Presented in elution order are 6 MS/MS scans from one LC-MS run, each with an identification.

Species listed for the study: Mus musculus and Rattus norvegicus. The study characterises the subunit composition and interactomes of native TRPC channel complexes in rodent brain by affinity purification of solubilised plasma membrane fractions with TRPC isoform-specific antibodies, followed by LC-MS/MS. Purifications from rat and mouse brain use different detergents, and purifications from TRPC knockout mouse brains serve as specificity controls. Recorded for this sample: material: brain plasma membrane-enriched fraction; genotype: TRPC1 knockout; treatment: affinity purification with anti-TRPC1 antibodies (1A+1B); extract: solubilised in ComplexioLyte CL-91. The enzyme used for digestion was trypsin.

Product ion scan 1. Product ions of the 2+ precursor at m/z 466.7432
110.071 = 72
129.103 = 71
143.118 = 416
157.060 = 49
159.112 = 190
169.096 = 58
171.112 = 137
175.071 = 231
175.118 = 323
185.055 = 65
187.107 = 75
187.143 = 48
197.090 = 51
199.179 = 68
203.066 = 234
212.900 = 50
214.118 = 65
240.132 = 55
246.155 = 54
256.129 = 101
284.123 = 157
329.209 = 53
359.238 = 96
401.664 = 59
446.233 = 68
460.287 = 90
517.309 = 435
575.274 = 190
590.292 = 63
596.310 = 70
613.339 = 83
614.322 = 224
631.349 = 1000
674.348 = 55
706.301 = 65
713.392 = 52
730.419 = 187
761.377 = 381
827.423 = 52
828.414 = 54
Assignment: DSVNGTLAR (confident, 99%)
Theoretical neutral mass: 931.4723 Da; Precursor mass error: -0.5 ppm
Peak assignments:
110.071 = 72 (n/a)
129.103 = 71 (n/a)
143.118 = 416 (n/a)
157.060 = 49 (n/a)
159.112 = 190 (internal-SV-CO)
169.096 = 58 (internal-SV-H2O)
171.112 = 137 (n/a)
175.071 = 231 (a2+)
175.118 = 323 (y1+)
185.055 = 65 (b2-H2O+)
187.107 = 75 (internal-SV)
187.143 = 48 (n/a)
197.090 = 51 (n/a)
199.179 = 68 (n/a)
203.066 = 234 (b2+)
212.900 = 50 (n/a)
214.118 = 65 (internal-VN)
240.132 = 55 (n/a)
246.155 = 54 (y2+)
256.129 = 101 (n/a)
284.123 = 157 (b3-H2O+)
329.209 = 53 (n/a)
359.238 = 96 (y3+)
401.664 = 59 (n/a)
446.233 = 68 (n/a)
460.287 = 90 (y4+)
517.309 = 435 (y5+)
575.274 = 190 (n/a)
590.292 = 63 (n/a)
596.310 = 70 (n/a)
613.339 = 83 (y6-H2O+)
614.322 = 224 (y6-NH3+)
631.349 = 1000 (y6+)
674.348 = 55 (n/a)
706.301 = 65 (n/a)
713.392 = 52 (y7-NH3+)
730.419 = 187 (y7+)
761.377 = 381 (n/a)
827.423 = 52 (n/a)
828.414 = 54 (n/a)

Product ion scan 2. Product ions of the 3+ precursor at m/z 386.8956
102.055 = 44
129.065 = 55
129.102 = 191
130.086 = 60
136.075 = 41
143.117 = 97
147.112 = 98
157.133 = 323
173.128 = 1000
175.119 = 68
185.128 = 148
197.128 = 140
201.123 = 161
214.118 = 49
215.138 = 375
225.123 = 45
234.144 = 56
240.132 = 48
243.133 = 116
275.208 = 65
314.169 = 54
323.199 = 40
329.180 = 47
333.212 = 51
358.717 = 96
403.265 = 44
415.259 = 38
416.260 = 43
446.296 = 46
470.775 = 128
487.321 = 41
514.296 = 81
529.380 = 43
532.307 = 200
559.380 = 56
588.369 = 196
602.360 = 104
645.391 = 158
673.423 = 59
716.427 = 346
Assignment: SLEIAIEQKK (confident, 99%)
Theoretical neutral mass: 1157.6656 Da; Precursor mass error: -0.5 ppm
Peak assignments:
102.055 = 44 (imm E)
129.065 = 55 (n/a)
129.102 = 191 (y1-H2O+)
130.086 = 60 (y1-NH3+)
136.075 = 41 (n/a)
143.117 = 97 (n/a)
147.112 = 98 (y1+)
157.133 = 323 (internal-IA-CO)
173.128 = 1000 (a2+)
175.119 = 68 (n/a)
185.128 = 148 (internal-IA)
197.128 = 140 (n/a)
201.123 = 161 (b2+)
214.118 = 49 (n/a)
215.138 = 375 (internal-LE-CO)
225.123 = 45 (internal-LE-H2O)
234.144 = 56 (n/a)
240.132 = 48 (n/a)
243.133 = 116 (internal-LE)
275.208 = 65 (y2+)
314.169 = 54 (internal-EIA)
323.199 = 40 (y5++)
329.180 = 47 (n/a)
333.212 = 51 (n/a)
358.717 = 96 (y6++)
403.265 = 44 (y3+)
415.259 = 38 (y7++)
416.260 = 43 (n/a)
446.296 = 46 (n/a)
470.775 = 128 (y8-H2O++)
487.321 = 41 (n/a)
514.296 = 81 (y4-H2O+)
529.380 = 43 (n/a)
532.307 = 200 (y4+)
559.380 = 56 (n/a)
588.369 = 196 (n/a)
602.360 = 104 (n/a)
645.391 = 158 (y5+)
673.423 = 59 (n/a)
716.427 = 346 (y6+)

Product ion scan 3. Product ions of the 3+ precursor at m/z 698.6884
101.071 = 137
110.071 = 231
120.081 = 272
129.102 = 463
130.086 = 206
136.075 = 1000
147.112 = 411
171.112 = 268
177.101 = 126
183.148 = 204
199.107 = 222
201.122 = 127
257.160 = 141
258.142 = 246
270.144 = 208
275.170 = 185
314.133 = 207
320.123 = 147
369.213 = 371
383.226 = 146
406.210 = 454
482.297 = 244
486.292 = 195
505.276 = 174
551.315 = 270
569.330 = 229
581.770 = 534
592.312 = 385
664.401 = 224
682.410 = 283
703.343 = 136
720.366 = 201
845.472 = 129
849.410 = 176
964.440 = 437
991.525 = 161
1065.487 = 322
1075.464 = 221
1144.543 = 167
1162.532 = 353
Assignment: LPTAVSLYSPTDEQSVMQK (confident, 99%)
Theoretical neutral mass: 2093.0351 Da; Precursor mass error: +4.0 ppm; Source protein: Protein piccolo (Pclo, Q9QYX7)
Peak assignments:
101.071 = 137 (imm Q)
110.071 = 231 (n/a)
120.081 = 272 (n/a)
129.102 = 463 (y1-H2O+)
130.086 = 206 (y1-NH3+)
136.075 = 1000 (imm Y)
147.112 = 411 (y1+)
171.112 = 268 (internal-AV)
177.101 = 126 (n/a)
183.148 = 204 (a2+)
199.107 = 222 (internal-PT)
201.122 = 127 (internal-SL)
257.160 = 141 (y2-H2O+)
258.142 = 246 (y2-NH3+)
270.144 = 208 (internal-PTA)
275.170 = 185 (y2+)
314.133 = 207 (internal-PTD)
320.123 = 147 (n/a)
369.213 = 371 (internal-PTAV)
383.226 = 146 (b4+)
406.210 = 454 (y3+)
482.297 = 244 (b5+)
486.292 = 195 (n/a)
505.276 = 174 (y4+)
551.315 = 270 (b6-H2O+)
569.330 = 229 (b6+)
581.770 = 534 (y10++)
592.312 = 385 (y5+)
664.401 = 224 (b7-H2O+)
682.410 = 283 (b7+)
703.343 = 136 (y6-NH3+)
720.366 = 201 (y6+)
845.472 = 129 (b8+)
849.410 = 176 (y7+)
964.440 = 437 (y8+)
991.525 = 161 (n/a)
1065.487 = 322 (y9+)
1075.464 = 221 (n/a)
1144.543 = 167 (y10-H2O+)
1162.532 = 353 (y10+)

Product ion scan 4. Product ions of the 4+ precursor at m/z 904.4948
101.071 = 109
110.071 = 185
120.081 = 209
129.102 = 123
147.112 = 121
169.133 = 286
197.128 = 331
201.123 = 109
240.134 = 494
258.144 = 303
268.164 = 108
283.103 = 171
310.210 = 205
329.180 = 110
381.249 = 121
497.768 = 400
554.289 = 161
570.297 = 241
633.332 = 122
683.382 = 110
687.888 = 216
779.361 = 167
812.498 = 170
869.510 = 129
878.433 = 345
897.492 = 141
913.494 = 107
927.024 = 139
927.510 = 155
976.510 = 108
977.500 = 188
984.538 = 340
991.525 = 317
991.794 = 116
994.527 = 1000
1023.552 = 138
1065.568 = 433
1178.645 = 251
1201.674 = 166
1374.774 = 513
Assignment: GSLASGVLLQALDLRDPQFSATPVLAPDVIHAQSK (probable, 90%)
Theoretical neutral mass: 3613.9468 Da; Precursor mass error: +0.9 ppm; Source protein: Serine/threonine-protein kinase MRCK gamma (Cdc42bpg, Q80UW5)
Peak assignments:
101.071 = 109 (imm Q)
110.071 = 185 (imm H)
120.081 = 209 (imm F)
129.102 = 123 (y1-H2O+)
147.112 = 121 (y1+)
169.133 = 286 (internal-PV-CO)
197.128 = 331 (internal-PV)
201.123 = 109 (internal-SL)
240.134 = 494 (b3-H2O+)
258.144 = 303 (b3+)
268.164 = 108 (n/a)
283.103 = 171 (n/a)
310.210 = 205 (internal-PVL)
329.180 = 110 (b4+)
381.249 = 121 (internal-PVLA)
497.768 = 400 (y9++)
554.289 = 161 (b7-H2O+)
570.297 = 241 (y5+)
633.332 = 122 (internal-PDVIHA)
683.382 = 110 (y6+)
687.888 = 216 (y13++)
779.361 = 167 (n/a)
812.498 = 170 (n/a)
869.510 = 129 (n/a)
878.433 = 345 (n/a)
897.492 = 141 (n/a)
913.494 = 107 (n/a)
927.024 = 139 (n/a)
927.510 = 155 (n/a)
976.510 = 108 (y9-H2O+)
977.500 = 188 (n/a)
984.538 = 340 (n/a)
991.525 = 317 (b19++)
991.794 = 116 (n/a)
994.527 = 1000 (y9+)
1023.552 = 138 (n/a)
1065.568 = 433 (y10+)
1178.645 = 251 (y11+)
1201.674 = 166 (n/a)
1374.774 = 513 (y13+)

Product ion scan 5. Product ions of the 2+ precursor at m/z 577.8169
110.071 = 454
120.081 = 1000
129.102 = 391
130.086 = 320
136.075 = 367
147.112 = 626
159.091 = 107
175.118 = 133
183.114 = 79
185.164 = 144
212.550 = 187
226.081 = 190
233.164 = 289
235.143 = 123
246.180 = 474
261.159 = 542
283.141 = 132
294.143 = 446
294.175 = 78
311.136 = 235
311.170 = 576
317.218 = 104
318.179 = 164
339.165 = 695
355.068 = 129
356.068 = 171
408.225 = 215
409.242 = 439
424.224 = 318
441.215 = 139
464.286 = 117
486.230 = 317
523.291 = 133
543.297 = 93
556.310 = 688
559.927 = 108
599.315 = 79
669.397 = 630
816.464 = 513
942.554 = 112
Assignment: [Gln->pyro-Glu]-QNIFLFYVK (confident, 99%)
Theoretical neutral mass: 1153.6172 Da; Precursor mass error: +1.8 ppm
Peak assignments:
110.071 = 454 (n/a)
120.081 = 1000 (imm F)
129.102 = 391 (y1-H2O+)
130.086 = 320 (y1-NH3+)
136.075 = 367 (imm Y)
147.112 = 626 (y1+)
159.091 = 107 (n/a)
175.118 = 133 (n/a)
183.114 = 79 (n/a)
185.164 = 144 (n/a)
212.550 = 187 (n/a)
226.081 = 190 (b2+)
233.164 = 289 (internal-IF-CO)
235.143 = 123 (n/a)
246.180 = 474 (y2+)
261.159 = 542 (internal-IF)
283.141 = 132 (internal-FY-CO)
294.143 = 446 (n/a)
294.175 = 78 (n/a)
311.136 = 235 (internal-FY)
311.170 = 576 (a3+)
317.218 = 104 (n/a)
318.179 = 164 (n/a)
339.165 = 695 (b3+)
355.068 = 129 (n/a)
356.068 = 171 (n/a)
408.225 = 215 (internal-FLF)
409.242 = 439 (y3+)
424.224 = 318 (internal-LFY)
441.215 = 139 (n/a)
464.286 = 117 (n/a)
486.230 = 317 (b4+)
523.291 = 133 (internal-LFYV)
543.297 = 93 (n/a)
556.310 = 688 (y4+)
559.927 = 108 (n/a)
599.315 = 79 (b5+)
669.397 = 630 (y5+)
816.464 = 513 (y6+)
942.554 = 112 (n/a)

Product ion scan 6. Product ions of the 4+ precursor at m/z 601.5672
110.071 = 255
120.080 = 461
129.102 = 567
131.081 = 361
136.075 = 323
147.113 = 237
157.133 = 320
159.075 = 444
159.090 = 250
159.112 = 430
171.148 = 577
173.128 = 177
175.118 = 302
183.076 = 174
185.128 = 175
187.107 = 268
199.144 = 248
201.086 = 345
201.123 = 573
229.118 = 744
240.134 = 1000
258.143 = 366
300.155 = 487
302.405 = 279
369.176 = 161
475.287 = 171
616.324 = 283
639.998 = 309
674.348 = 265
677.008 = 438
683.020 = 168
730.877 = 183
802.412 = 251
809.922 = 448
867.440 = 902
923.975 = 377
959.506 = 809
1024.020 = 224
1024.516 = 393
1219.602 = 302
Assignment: ASVVEALDSALKDIC[Carbamidomethyl]DQIKAEK (confident, 99%)
Theoretical neutral mass: 2402.2363 Da; Precursor mass error: +1.4 ppm
Peak assignments:
110.071 = 255 (n/a)
120.080 = 461 (n/a)
129.102 = 567 (y1-H2O+)
131.081 = 361 (a2+)
136.075 = 323 (n/a)
147.113 = 237 (y1+)
157.133 = 320 (internal-AL-CO)
159.075 = 444 (b2+)
159.090 = 250 (n/a)
159.112 = 430 (internal-SV-CO)
171.148 = 577 (internal-VV-CO)
173.128 = 177 (n/a)
175.118 = 302 (n/a)
183.076 = 174 (internal-EA-H2O)
185.128 = 175 (internal-AL)
187.107 = 268 (internal-SV)
199.144 = 248 (internal-VV)
201.086 = 345 (internal-EA)
201.123 = 573 (internal-VE-CO)
229.118 = 744 (internal-VE)
240.134 = 1000 (b3-H2O+)
258.143 = 366 (b3+)
300.155 = 487 (internal-VEA)
302.405 = 279 (n/a)
369.176 = 161 (n/a)
475.287 = 171 (y4+)
616.324 = 283 (y16+++)
639.998 = 309 (y17+++)
674.348 = 265 (y11++)
677.008 = 438 (n/a)
683.020 = 168 (y18+++)
730.877 = 183 (y12++)
802.412 = 251 (n/a)
809.922 = 448 (y14++)
867.440 = 902 (y15++)
923.975 = 377 (y16++)
959.506 = 809 (y17++)
1024.020 = 224 (y18++)
1024.516 = 393 (y18++ 13C)
1219.602 = 302 (y10+)